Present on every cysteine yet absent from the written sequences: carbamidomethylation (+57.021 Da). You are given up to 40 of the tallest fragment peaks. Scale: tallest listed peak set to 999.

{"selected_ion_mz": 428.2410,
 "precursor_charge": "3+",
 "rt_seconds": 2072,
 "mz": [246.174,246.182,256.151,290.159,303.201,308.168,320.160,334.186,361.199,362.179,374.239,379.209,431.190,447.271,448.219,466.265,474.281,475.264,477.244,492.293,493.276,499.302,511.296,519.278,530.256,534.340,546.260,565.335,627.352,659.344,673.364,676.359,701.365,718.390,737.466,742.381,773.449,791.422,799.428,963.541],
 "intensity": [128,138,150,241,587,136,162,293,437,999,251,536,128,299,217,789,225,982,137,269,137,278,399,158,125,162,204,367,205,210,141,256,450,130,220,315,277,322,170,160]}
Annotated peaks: 246.182 y2; 303.201 y3; 466.265 y4; 565.335 y5; 791.422 y7; 379.209 b3; 492.293 b4; 718.390 b6; 519.278 b9^2+; 676.359 y6-H2O; 361.199 b3-H2O; 362.179 b3-NH3; 474.281 b4-H2O; 475.264 b4-NH3; 701.365 b6-NH3; 320.160 internal VYG; 477.244 internal HLPE; 546.260 internal PEVYG
What it could be:
1. QLHLPEVYGVK | near certain
Modifications: none | Share of listed intensity explained: 61% | Bond coverage: 6 of 10 | Observed mass: 1281.701 Da | Order not fixed by the main ion series: Q1-H3, P5-E6, V10-K11
Probably co-isolated: KGFDVLIHAVGK (3+, m/z 428.59): 374.239 y4; 448.219 b4; 511.296 y5; 737.466 y7

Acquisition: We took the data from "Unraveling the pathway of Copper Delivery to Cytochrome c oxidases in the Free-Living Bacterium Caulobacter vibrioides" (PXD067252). Organism(s): Caulobacter vibrioides NA1000. Recorded for this sample: strain: NA1000; material: whole cells. Protease: trypsin. Instrument for these spectra: timsTOF Pro.